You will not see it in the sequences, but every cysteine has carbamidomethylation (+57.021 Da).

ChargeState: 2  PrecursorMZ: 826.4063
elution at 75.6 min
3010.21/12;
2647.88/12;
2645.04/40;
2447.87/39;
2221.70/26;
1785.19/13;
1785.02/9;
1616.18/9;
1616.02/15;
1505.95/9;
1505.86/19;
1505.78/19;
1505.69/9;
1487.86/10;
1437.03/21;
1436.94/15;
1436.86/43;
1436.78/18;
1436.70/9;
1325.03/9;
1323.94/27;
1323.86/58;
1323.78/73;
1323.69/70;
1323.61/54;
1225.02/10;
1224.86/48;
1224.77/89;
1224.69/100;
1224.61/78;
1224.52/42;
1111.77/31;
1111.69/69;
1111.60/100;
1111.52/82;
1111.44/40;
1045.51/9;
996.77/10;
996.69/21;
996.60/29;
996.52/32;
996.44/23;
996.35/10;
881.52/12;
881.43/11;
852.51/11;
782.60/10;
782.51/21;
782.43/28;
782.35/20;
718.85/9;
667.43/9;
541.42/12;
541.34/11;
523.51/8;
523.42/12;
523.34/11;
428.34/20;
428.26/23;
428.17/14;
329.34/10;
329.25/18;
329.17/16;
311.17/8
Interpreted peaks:
667.43  y_5+
782.43  y_6+ +D
881.52  y_7+ +V
996.52  y_8+ +D
1111.60  y_9+ +D
1224.69  y_10+ +L
1323.78  y_11+ +V
1436.86  y_12+ +I
718.85  y_12++
329.25  b_3+ +NTI
428.26  b_4+ +V
541.42  b_5+ +L
1505.86  b_13+
311.17  b_3-H2O+
523.42  b_5-H2O+
852.51  b_8-H2O+
1487.86  b_13-H2O+
Candidate: NTIVLDDVDDEYIK
ID confidence: probable
Alternative assignments: none
Mods: none; Molecular formula: C72H114N16O28; Monoisotopic mass: 1650.7988 Da; Precursor error: -0.5 ppm; Explained intensity: 30%; Cleavages seen: 9 of 13; Source protein: Ribonucleoside-diphosphate reductase (TS59_0936, A0AAE2EI24); Residues: 6-19

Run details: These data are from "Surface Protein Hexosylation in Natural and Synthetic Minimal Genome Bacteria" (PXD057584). Organisms in this study: Mycoplasmoides genitalium G37 and Mycoplasma mycoides subsp. capri str. GM12. Recorded for this sample: strain: JCVI-Syn3A; material: membrane-enriched cell fraction; genotype: synthetic minimal genome; medium: SP4 medium with 3 mg/mL maltose; time: stationary phase; extract: trypsin/Lys-C digest, C18 cleanup. Digestion of the proteins employed trypsin. Acquisition instrument: LTQ Orbitrap Velos Pro. Expect fragment mass errors of up to 0.5 m/z.